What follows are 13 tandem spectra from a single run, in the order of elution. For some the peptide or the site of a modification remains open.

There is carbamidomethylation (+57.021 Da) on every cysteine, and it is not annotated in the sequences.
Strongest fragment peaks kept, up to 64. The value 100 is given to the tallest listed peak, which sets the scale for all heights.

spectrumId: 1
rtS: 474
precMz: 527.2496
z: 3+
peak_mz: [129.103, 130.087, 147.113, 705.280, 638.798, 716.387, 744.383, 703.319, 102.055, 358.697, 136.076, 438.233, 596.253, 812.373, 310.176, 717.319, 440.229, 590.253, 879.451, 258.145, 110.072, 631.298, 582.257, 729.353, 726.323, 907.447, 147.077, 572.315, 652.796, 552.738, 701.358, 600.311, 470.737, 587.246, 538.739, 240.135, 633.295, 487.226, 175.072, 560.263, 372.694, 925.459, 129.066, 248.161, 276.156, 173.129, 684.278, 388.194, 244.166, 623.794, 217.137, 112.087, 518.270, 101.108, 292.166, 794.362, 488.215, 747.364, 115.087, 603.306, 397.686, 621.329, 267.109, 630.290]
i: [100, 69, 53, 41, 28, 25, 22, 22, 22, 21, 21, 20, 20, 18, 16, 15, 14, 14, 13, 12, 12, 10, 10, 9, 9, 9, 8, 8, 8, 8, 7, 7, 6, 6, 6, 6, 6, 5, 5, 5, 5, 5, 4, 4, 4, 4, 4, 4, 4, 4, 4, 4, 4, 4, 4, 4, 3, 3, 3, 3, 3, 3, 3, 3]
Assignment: SSGRSDDNRESLEK
Assignment confidence: 0.99
Assignments: 147.113 y1+, 276.156 y2+, 438.233 y7++, 175.072 b2+, 388.194 b4+, 590.253 b6+, 705.280 b7+, 488.215 b9++, 552.738 b10++, 596.253 b11++, 652.796 b12++, 717.319 b13++, 129.103 y1-H2O+, 130.087 y1-NH3+, 258.145 y2-H2O+, 744.383 y6-NH3+, 372.694 y6-NH3++, 587.246 b11-H2O++, 147.077 a2+, 487.226 NRES internal, 101.108 imm K, 102.055 imm E, 112.087 imm R-NH3

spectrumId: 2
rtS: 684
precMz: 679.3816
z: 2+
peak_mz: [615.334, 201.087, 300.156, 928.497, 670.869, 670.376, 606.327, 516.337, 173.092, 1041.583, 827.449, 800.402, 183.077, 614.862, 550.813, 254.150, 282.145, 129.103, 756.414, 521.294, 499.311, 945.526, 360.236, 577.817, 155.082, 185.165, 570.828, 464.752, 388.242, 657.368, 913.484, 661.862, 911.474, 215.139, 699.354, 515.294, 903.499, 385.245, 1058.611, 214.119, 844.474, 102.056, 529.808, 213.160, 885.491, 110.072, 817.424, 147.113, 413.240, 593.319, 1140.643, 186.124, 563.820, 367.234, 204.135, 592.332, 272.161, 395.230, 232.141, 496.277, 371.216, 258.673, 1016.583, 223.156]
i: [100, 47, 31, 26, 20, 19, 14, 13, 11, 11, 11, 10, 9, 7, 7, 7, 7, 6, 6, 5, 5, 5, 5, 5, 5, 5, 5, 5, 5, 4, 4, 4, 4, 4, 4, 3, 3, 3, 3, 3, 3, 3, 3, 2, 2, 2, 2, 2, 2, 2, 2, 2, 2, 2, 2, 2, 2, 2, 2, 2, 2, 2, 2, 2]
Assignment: EAVITAQERRGK
Assignment confidence: 0.99
Assignments: 147.113 y1+, 204.135 y2+, 360.236 y3+, 516.337 y4+, 844.474 y7+, 945.526 y8+, 1058.611 y9+, 529.808 y9++, 614.862 y11++, 201.087 b2+, 300.156 b3+, 413.240 b4+, 577.817 b10++, 606.327 b11++, 129.103 y1-H2O+, 186.124 y2-H2O+, 499.311 y4-NH3+, 756.414 y6-NH3+, 827.449 y7-NH3+, 928.497 y8-NH3+, 464.752 y8-NH3++, 1041.583 y9-NH3+, 521.294 y9-NH3++, 1140.643 y10-NH3+, 570.828 y10-NH3++, 183.077 b2-H2O+, 282.145 b3-H2O+, 395.230 b4-H2O+, 496.277 b5-H2O+, 102.056 a1+, 173.092 a2+, 272.161 a3+, 385.245 a4+, 670.376 prec-H2O++, 670.869 prec-NH3++, 185.165 VI-CO internal, 213.160 VI internal, 215.139 IT internal

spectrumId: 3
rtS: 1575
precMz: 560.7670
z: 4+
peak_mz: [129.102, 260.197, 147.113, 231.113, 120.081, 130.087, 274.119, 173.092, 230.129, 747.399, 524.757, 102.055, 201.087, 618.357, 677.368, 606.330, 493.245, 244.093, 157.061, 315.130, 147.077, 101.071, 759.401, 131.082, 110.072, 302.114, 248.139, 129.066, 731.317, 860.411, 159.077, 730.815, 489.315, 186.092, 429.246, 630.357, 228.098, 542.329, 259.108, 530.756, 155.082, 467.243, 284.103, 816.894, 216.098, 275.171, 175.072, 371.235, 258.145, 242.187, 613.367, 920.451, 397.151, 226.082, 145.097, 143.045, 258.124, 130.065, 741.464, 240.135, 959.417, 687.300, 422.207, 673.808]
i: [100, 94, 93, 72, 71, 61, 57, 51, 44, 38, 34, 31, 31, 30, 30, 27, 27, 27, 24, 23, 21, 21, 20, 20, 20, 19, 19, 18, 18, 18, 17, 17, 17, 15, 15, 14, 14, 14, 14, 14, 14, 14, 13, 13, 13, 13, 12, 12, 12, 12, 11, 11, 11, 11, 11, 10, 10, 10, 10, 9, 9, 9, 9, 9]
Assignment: QFSSASSQQRQEDKEEDLK
Assignment confidence: 0.60
Alternatives: something unlisted - 0.40
Assignments: 147.113 y1+, 260.197 y2+, 816.894 y13++, 860.411 y14++, 129.102 y1-H2O+, 130.087 y1-NH3+, 242.187 y2-H2O+, 258.124 b2-H2O+, 259.108 b2-NH3+, 673.808 b12-H2O++, 731.317 b13-H2O++, 101.071 a1+, 248.139 a2+, 102.055 imm E, 120.081 imm F

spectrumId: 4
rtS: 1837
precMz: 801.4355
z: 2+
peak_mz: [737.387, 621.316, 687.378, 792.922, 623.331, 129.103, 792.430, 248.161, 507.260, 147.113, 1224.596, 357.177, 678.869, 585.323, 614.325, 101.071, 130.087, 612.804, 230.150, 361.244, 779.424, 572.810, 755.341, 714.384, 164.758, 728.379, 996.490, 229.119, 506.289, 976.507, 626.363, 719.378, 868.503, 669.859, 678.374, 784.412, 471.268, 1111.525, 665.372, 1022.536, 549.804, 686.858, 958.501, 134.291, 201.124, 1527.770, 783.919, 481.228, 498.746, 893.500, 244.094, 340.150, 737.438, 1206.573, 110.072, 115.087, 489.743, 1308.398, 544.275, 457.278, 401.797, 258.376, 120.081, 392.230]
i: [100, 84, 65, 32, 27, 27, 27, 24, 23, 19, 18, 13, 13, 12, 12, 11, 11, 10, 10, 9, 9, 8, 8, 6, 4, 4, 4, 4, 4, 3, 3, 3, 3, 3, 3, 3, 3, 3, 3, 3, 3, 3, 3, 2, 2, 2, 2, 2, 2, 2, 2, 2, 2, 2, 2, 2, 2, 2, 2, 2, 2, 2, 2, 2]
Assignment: LDQIRQRESDITK
Assignment confidence: 0.98
Assignments: 147.113 y1+, 248.161 y2+, 361.244 y3+, 976.507 y8+, 687.378 y11++, 229.119 b2+, 357.177 b3+, 626.363 b5+, 621.316 b10++, 728.379 b12++, 129.103 y1-H2O+, 130.087 y1-NH3+, 230.150 y2-H2O+, 958.501 y8-H2O+, 678.374 y11-H2O++, 678.869 y11-NH3++, 340.150 b3-NH3+, 893.500 b7-NH3+, 1022.536 b8-NH3+, 1224.596 b10-NH3+, 612.804 b10-NH3++, 719.378 b12-H2O++, 201.124 a2+, 792.430 prec-H2O++, 792.922 prec-NH3++, 244.094 DQ internal, 101.071 imm Q

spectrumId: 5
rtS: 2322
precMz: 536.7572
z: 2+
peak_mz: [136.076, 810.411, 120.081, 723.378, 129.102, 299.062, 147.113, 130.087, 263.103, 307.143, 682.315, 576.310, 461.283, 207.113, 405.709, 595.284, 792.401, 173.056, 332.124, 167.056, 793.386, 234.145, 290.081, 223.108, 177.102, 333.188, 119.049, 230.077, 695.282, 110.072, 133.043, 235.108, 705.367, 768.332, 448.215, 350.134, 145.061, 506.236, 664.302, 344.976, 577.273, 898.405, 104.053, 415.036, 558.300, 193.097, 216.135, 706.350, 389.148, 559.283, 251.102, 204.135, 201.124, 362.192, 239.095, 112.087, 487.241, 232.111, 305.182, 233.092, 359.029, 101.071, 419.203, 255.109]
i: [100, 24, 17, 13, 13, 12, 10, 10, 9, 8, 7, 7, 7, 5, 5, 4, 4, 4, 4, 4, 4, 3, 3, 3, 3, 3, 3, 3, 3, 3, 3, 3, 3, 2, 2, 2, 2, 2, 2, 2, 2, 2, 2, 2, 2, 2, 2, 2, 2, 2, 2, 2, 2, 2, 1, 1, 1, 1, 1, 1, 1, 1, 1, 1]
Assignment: [+42.0106]-GYSFDRASK
Assignment confidence: 0.99
Assignments: 147.113 y1+, 234.145 y2+, 305.182 y3+, 461.283 y4+, 576.310 y5+, 723.378 y6+, 362.192 y6++, 810.411 y7+, 405.709 y7++, 487.241 y8++, 263.103 b2+, 350.134 b3+, 768.332 b6+, 129.102 y1-H2O+, 130.087 y1-NH3+, 216.135 y2-H2O+, 558.300 y5-H2O+, 559.283 y5-NH3+, 705.367 y6-H2O+, 706.350 y6-NH3+, 792.401 y7-H2O+, 793.386 y7-NH3+, 332.124 b3-H2O+, 235.108 a2+, 223.108 YS-CO internal, 233.092 YS-H2O internal, 251.102 YS internal, 419.203 FDR internal, 506.236 SFDR internal, 112.087 imm R-NH3, 120.081 imm F, 136.076 imm Y

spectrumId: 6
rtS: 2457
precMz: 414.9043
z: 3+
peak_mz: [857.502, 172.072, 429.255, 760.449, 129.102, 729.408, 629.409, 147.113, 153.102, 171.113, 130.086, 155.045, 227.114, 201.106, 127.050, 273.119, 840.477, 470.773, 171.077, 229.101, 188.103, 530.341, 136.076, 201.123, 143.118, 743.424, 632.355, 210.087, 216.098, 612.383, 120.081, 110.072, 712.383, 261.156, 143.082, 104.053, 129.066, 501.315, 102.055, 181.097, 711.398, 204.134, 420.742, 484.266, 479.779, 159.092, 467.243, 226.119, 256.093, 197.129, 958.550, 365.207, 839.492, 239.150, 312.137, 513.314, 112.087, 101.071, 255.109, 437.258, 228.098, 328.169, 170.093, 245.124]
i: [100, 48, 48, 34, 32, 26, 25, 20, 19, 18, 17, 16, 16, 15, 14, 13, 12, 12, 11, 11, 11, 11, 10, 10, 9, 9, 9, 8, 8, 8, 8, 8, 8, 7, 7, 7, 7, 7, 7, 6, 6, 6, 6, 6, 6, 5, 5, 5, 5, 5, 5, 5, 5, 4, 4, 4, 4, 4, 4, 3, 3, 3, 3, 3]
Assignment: IGNTPMVRINK
Assignment confidence: 0.99
Assignments: 147.113 y1+, 261.156 y2+, 530.341 y4+, 629.409 y5+, 760.449 y6+, 857.502 y7+, 429.255 y7++, 958.550 y8+, 479.779 y8++, 171.113 b2+, 129.102 y1-H2O+, 130.086 y1-NH3+, 513.314 y4-NH3+, 612.383 y5-NH3+, 743.424 y6-NH3+, 840.477 y7-NH3+, 420.742 y7-NH3++, 470.773 y8-H2O++, 153.102 b2-H2O+, 143.118 a2+, 172.072 GN internal, 188.103 NT-CO internal, 201.106 PM-CO internal, 216.098 NT internal, 229.101 PM internal, 255.109 GNT-H2O internal, 273.119 GNT internal, 328.169 PMV internal, 484.266 PMVR internal, 711.398 PMVRIN internal, 104.053 imm M, 112.087 imm R-NH3

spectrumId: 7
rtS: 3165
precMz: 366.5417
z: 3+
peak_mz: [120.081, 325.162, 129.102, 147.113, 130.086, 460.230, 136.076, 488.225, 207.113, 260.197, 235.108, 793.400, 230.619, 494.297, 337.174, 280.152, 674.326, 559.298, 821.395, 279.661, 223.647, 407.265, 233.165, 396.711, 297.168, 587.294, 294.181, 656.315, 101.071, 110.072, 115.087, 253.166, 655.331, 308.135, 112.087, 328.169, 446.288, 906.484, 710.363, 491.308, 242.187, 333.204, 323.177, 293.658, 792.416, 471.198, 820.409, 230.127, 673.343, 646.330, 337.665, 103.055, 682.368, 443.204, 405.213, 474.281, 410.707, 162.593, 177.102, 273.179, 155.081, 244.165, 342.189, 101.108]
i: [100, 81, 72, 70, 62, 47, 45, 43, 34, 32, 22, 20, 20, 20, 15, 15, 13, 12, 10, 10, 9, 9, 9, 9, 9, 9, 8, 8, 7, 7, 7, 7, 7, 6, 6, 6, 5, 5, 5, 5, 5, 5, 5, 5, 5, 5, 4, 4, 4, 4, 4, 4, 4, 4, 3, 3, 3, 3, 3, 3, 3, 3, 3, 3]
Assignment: QGRYVSFLK
Assignment confidence: 0.99
Assignments: 147.113 y1+, 260.197 y2+, 407.265 y3+, 494.297 y4+, 342.189 b3+, 129.102 y1-H2O+, 130.086 y1-NH3+, 242.187 y2-H2O+, 325.162 b3-NH3+, 162.593 b3-H2O++, 488.225 b4-NH3+, 587.294 b5-NH3+, 293.658 b5-H2O++, 673.343 b6-H2O+, 674.326 b6-NH3+, 337.174 b6-H2O++, 337.665 b6-NH3++, 820.409 b7-H2O+, 821.395 b7-NH3+, 410.707 b7-H2O++, 101.071 a1+, 207.113 SF-CO internal, 235.108 SF internal, 101.108 imm K, 112.087 imm R-NH3, 120.081 imm F, 136.076 imm Y

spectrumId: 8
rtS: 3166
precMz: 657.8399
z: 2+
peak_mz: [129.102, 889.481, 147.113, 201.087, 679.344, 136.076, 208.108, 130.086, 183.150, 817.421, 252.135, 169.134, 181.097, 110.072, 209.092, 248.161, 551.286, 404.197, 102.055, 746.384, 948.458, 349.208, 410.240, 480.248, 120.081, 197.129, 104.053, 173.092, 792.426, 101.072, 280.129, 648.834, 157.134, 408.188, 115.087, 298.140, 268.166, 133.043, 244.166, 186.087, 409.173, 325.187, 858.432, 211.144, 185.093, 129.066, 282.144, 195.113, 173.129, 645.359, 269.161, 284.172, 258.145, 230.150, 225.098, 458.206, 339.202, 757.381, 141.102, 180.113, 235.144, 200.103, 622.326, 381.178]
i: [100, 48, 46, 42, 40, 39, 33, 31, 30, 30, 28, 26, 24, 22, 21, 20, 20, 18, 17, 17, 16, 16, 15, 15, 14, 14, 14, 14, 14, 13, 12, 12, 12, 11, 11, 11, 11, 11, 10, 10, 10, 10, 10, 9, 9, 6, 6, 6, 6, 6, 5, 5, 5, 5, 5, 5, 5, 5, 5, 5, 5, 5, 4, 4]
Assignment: QPAEPLGAAMTTK
Assignment confidence: 0.99
Assignments: 147.113 y1+, 248.161 y2+, 349.208 y3+, 480.248 y4+, 551.286 y5+, 622.326 y6+, 679.344 y7+, 792.426 y8+, 889.481 y9+, 129.102 y1-H2O+, 130.086 y1-NH3+, 230.150 y2-H2O+, 208.108 b2-H2O+, 209.092 b2-NH3+, 280.129 b3-NH3+, 408.188 b4-H2O+, 409.173 b4-NH3+, 746.384 b8-H2O+, 817.421 b9-H2O+, 948.458 b10-H2O+, 101.072 a1+, 269.161 a3+, 648.834 prec-H2O++, 129.066 GA internal, 173.092 AE-CO internal, 183.150 PL-CO internal, 200.103 GAA internal, 201.087 AE internal, 211.144 PL internal, 268.166 PLG internal, 298.140 PAE internal, 339.202 PLGA internal, 410.240 PLGAA internal, 102.055 imm E, 104.053 imm M

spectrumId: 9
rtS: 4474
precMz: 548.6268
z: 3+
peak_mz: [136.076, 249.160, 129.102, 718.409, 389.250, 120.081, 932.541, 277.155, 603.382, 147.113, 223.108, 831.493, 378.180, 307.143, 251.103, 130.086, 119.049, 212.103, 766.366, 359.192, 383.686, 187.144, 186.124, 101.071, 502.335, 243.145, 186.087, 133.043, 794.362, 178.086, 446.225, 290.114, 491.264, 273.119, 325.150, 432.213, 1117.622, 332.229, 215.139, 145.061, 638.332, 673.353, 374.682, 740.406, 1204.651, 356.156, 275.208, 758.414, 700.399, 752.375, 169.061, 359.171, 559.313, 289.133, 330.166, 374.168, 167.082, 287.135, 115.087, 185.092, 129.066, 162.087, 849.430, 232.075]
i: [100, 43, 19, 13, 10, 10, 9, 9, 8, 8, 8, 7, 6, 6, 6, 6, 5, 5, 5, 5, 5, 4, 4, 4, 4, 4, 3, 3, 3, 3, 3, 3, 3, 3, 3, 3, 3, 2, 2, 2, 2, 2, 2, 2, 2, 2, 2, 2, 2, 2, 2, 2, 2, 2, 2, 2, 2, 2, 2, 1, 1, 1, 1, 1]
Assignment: YLYSGQTLDTLGGKK
Assignment confidence: 0.99
Assignments: 147.113 y1+, 275.208 y2+, 332.229 y3+, 389.250 y4+, 502.335 y5+, 603.382 y6+, 718.409 y7+, 831.493 y8+, 932.541 y9+, 1117.622 y11+, 559.313 y11++, 1204.651 y12+, 277.155 b2+, 129.102 y1-H2O+, 130.086 y1-NH3+, 700.399 y7-H2O+, 249.160 a2+, 145.061 SG internal, 186.087 GQ internal, 186.124 GK internal, 187.144 TL-CO internal, 215.139 TL internal, 223.108 YS-CO internal, 243.145 GGK internal, 251.103 YS internal, 273.119 SGQ internal, 287.135 GQT internal, 330.166 TLD internal, 374.168 SGQT internal, 101.071 imm Q, 136.076 imm Y
Another precursor seems to contribute: CKRDSFPNFLACK (3+, m/z 548.27): 289.133 b2+, 307.143 y2+, 378.180 y3+, 491.264 y4+, 638.332 y5+, 752.375 y6+, 794.362 b6+, 849.430 y7+

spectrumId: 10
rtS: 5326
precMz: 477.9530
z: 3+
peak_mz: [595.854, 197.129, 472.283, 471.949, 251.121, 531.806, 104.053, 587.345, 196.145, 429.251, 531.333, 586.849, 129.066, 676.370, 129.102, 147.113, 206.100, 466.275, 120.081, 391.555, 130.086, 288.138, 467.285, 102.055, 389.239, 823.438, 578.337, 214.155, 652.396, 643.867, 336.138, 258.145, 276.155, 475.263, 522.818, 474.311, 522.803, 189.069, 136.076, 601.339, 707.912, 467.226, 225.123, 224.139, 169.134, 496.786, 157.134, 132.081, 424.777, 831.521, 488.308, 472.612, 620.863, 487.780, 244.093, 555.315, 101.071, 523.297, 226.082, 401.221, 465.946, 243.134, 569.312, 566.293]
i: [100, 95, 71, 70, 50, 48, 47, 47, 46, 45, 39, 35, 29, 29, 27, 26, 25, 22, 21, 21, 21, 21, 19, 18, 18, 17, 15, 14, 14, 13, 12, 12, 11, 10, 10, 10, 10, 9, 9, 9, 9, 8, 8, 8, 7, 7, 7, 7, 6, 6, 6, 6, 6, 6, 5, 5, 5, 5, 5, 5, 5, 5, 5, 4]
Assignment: QIENVLRRYIK
Assignment confidence: 0.99
Assignments: 147.113 y1+, 424.777 y6++, 474.311 y7++, 531.333 y8++, 595.854 y9++, 652.396 y10++, 129.102 y1-H2O+, 130.086 y1-NH3+, 831.521 y6-NH3+, 522.818 y8-NH3++, 586.849 y9-H2O++, 587.345 y9-NH3++, 224.139 b2-H2O+, 225.123 b2-NH3+, 467.226 b4-H2O+, 566.293 b5-H2O+, 496.786 b8-NH3++, 101.071 a1+, 214.155 a2+, 471.949 prec-H2O+++, 102.055 imm E, 136.076 imm Y, 472.283 prec-H2O+++ iso1

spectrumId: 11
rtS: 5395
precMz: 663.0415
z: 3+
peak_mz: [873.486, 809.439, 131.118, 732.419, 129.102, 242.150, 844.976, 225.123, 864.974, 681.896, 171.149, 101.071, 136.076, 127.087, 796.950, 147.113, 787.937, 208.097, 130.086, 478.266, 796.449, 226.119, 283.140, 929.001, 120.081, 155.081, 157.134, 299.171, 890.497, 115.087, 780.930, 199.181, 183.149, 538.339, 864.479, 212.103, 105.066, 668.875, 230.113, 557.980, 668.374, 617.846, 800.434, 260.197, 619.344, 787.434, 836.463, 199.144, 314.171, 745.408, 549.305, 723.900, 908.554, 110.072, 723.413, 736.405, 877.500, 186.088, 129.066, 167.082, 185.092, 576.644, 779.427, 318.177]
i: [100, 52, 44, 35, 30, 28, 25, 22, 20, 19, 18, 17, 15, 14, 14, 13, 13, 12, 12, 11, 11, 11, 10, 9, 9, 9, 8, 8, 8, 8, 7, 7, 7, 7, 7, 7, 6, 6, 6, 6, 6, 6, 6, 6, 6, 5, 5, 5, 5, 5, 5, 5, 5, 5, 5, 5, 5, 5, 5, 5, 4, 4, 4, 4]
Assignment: LQGPQTSAEVYRILRQK
Assignment confidence: 0.90
Assignments: 147.113 y1+, 538.339 y8++, 681.896 y11++, 732.419 y12++, 796.449 y13++, 844.976 y14++, 873.486 y15++, 242.150 b2+, 299.171 b3+, 129.102 y1-H2O+, 130.086 y1-NH3+, 723.413 y12-H2O++, 723.900 y12-NH3++, 787.937 y13-NH3++, 836.463 y14-NH3++, 864.479 y15-H2O++, 864.974 y15-NH3++, 929.001 y16-NH3++, 225.123 b2-NH3+, 127.087 GP-CO internal, 155.081 GP internal, 186.088 QG internal, 212.103 QT-H2O internal, 226.119 PQ internal, 230.113 QT internal, 283.140 QGP internal, 101.071 imm Q, 136.076 imm Y, 796.950 y13++ iso1

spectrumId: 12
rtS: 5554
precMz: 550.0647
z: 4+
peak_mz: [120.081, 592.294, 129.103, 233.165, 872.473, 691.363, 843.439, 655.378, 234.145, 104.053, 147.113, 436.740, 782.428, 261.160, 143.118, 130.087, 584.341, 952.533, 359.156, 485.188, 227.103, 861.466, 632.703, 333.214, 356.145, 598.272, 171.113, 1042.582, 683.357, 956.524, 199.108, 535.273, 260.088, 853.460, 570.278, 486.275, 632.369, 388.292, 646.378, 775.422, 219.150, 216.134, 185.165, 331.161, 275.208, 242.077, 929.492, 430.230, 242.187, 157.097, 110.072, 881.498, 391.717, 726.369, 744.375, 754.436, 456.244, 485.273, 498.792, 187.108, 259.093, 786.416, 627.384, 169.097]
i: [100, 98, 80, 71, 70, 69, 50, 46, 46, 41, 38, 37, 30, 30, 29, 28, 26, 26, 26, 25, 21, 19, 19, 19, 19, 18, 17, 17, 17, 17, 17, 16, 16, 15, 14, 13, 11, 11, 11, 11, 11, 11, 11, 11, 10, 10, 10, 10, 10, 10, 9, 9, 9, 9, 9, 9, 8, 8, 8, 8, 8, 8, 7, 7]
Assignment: LFVNAQRAAAVALPEEELKK
Assignment confidence: 0.90
Assignments: 147.113 y1+, 275.208 y2+, 388.292 y3+, 646.378 y5+, 775.422 y6+, 872.473 y7+, 436.740 y7++, 261.160 b2+, 486.275 b9++, 1042.582 b10+, 129.103 y1-H2O+, 130.087 y1-NH3+, 754.436 y14-NH3++, 233.165 a2+, 356.145 PEE internal, 485.188 PEEE internal, 598.272 PEEEL internal, 726.369 PEEELK internal, 120.081 imm F
Another precursor seems to contribute: KADIGVAMGIVGSDVSK (3+, m/z 549.63): 234.145 y2+, 333.214 y3+, 485.273 b5+, 535.273 y5+, 584.341 b6+, 592.294 y6+, 655.378 b7+, 691.363 y7+, 786.416 b8+, 843.439 b9+, 861.466 y9+, 956.524 b10+

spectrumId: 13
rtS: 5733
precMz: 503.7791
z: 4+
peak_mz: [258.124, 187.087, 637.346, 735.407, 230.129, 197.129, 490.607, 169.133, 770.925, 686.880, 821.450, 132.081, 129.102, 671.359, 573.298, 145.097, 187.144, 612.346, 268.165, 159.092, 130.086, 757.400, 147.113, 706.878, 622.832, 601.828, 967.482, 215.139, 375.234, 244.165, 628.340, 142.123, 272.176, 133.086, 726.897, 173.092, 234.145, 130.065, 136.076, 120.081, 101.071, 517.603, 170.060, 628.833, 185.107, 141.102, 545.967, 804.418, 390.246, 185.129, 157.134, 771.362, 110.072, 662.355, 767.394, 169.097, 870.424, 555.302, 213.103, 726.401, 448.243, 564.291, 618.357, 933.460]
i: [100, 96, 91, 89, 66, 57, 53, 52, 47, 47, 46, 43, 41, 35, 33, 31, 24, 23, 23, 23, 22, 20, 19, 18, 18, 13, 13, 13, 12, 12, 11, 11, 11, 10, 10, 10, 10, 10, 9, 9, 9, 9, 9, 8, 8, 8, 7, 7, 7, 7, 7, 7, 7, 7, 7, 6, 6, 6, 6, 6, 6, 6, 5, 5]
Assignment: AWITAPVALREGEDLSRK
Assignment confidence: 0.99
Assignments: 147.113 y1+, 390.246 y3+, 618.357 y5+, 804.418 y7+, 933.460 y8+, 601.828 y10++, 637.346 y11++, 686.880 y12++, 735.407 y13++, 490.607 y13+++, 770.925 y14++, 821.450 y15++, 258.124 b2+, 129.102 y1-H2O+, 130.086 y1-NH3+, 628.340 y11-H2O++, 628.833 y11-NH3++, 726.401 y13-H2O++, 726.897 y13-NH3++, 230.129 a2+, 141.102 AP-CO internal, 145.097 TA-CO internal, 157.134 AL-CO internal, 169.097 AP internal, 169.133 PV-CO internal, 173.092 TA internal, 185.129 AL internal, 187.144 IT-CO internal, 197.129 PV internal, 215.139 IT internal, 268.165 APV internal, 159.092 imm W

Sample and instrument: The sample was prepared from Mus musculus. The study measures protein turnover and expression of intestinal epithelial cell proteins in mice by in vivo stable isotope labelling over time. Five intestinal segments are compared, and germ-free mice are compared with conventionally raised mice. The sample: fraction: SAX fraction pH 11. Cleaved with trypsin. Peptides were fragmented with HCD.